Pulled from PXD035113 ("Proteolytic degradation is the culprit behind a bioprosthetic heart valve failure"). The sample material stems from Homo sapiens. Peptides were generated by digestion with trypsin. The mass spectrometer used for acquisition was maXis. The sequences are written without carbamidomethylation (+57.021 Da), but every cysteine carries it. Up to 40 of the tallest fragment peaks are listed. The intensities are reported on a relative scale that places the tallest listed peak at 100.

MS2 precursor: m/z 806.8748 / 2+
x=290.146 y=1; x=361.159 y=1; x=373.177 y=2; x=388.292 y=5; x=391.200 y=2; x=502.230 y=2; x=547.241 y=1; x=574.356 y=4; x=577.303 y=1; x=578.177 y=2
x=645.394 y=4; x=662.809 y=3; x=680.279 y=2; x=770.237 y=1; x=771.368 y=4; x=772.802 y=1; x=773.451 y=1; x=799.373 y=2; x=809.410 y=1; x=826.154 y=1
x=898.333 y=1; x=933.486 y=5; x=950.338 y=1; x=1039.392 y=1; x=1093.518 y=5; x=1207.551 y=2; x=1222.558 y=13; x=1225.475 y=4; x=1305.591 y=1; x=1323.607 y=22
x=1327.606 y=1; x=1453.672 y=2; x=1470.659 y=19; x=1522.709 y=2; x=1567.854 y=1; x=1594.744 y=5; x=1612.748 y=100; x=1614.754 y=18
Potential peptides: no peptide assigned
Measured neutral mass: 1611.735 Da